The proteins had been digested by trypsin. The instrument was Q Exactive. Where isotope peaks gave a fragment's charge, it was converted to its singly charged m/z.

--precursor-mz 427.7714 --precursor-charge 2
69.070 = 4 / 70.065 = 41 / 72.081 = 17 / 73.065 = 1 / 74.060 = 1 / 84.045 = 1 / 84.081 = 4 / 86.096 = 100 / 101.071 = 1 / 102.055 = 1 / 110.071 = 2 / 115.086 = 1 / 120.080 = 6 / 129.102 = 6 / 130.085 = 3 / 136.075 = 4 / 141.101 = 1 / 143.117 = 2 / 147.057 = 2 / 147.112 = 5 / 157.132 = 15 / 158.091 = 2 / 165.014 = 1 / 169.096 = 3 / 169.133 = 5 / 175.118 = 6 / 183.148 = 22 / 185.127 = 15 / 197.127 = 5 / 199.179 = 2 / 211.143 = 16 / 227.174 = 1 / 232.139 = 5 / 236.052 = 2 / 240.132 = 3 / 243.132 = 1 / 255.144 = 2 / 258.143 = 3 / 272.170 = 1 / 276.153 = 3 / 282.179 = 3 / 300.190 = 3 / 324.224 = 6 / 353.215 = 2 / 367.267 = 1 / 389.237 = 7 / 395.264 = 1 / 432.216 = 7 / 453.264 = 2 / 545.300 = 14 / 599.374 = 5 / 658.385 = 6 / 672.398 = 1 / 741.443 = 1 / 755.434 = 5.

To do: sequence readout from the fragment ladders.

Neutral mass 853.528 Da (precursor m/z 427.7714, 2+).

y series (read from the C-terminus; start 19.018, water plus a proton):
y1 147.112: +128.094 = K
y2 276.153: +129.041 = E
y3 389.237: +113.084 = L/I
y5 599.374: +210.137 = perhaps L/I + P (order unknown)
y7 741.443: +142.069 = a gap consistent with A + A
What is left from the last y ion to MH+: 113.09 = L/I

The b ladder begins at 1.007 (a proton) and is read from the N-terminus:
b2 185.127: +184.120 = perhaps A + L/I (order unknown)
b4 353.215: +168.088 = perhaps A + P (order unknown)

Given the precursor mass, the b ion at 185.127 and the y ion at 741.443 break bonds that are 71.03 apart: A
Given the precursor mass, the b ion at 185.127 and the y ion at 599.374 break bonds that are 71.04 apart: A
Given the precursor mass, the b ion at 353.215 and the y ion at 599.374 break bonds that are 97.05 apart: P
Given the precursor mass, the b ion at 353.215 and the y ion at 389.237 break bonds that are 113.09 apart: L/I

The peptide that matches is IAAPIIEK, with a calculated mass of 853.527 Da. Telling L from I takes more than these masses.

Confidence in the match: near certain, 99%
Explained peaks: 70.065: immonium P | 84.045: immonium E-H2O | 84.081: immonium K-NH3 | 86.096: immonium L/I | 102.055: immonium E | 129.102: y1-H2O | 130.085: y1-NH3 | 141.101: int. AP-CO | 147.112: y1 | 157.132: a2 | 169.096: int. AP | 183.148: int. PI-CO | 185.127: b2 | 199.179: int. II-CO | 211.143: int. PI | 227.174: int. II | 240.132: int. AAP | 243.132: int. IE | 258.143: y2-H2O | 276.153: y2 | 282.179: int. API | 300.190: y5++ | 324.224: int. PII | 353.215: b4 | 389.237: y3 | 395.264: int. APII | 453.264: int. PIIE | 599.374: y5 | 741.443: y7